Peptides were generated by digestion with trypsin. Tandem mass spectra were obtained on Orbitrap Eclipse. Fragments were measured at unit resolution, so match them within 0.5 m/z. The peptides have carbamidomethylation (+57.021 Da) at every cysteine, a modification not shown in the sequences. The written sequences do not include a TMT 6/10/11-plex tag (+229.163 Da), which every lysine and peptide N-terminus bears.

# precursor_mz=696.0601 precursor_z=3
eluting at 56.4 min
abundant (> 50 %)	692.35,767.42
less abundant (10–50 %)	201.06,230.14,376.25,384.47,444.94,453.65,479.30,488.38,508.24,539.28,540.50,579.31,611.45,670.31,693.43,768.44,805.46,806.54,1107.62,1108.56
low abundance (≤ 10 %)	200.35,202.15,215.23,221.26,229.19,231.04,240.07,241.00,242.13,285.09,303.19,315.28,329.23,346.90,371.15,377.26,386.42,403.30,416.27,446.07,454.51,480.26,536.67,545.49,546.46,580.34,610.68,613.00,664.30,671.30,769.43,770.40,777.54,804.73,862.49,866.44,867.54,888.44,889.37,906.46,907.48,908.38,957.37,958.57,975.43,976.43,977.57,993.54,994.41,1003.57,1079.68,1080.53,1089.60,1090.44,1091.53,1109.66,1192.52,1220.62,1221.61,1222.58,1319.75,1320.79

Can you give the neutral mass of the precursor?
2085.158 Da, from (m/z − 1.00728) × 3.

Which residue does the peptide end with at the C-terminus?
Lysine, K.

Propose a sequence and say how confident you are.
YDALITSNLVPMYK - 0.99

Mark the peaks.
* 376.25 = y1
* 539.28 = y2
* 670.31 = y3
* 767.42 = y4
* 384.47 = y4^2
* 866.44 = y5
* 508.24 = b2
* 579.31 = b3
* 692.35 = b4
* 805.46 = b5
* 403.30 = b5^2
* 906.46 = b6
* 453.65 = b6^2
* 993.54 = b7
* 1107.62 = b8
* 1220.62 = b9
* 1319.75 = b10
* 888.44 = b6-H2O
* 975.43 = b7-H2O
* 488.38 = b7-H2O^2
* 1089.60 = b8-H2O
* 377.26 = y1 13C
* 580.34 = b3 13C
* 671.30 = y3 13C
* 693.43 = b4 13C
* 768.44 = y4 13C
* 806.54 = b5 13C
* 867.54 = y5 13C
* 907.48 = b6 13C
* 976.43 = b7-H2O 13C
* 1090.44 = b8-H2O 13C
* 1221.61 = b9 13C

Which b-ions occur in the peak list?
b2, b3, b4, b5, b6, b7, b8, b9 and b10.

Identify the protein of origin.
Ectonucleotide pyrophosphatase/phosphodiesterase family member 3 (Enpp3, Q6DYE8), residues 705 to 718.

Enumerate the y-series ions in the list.
y1, y2, y3, y4 and y5.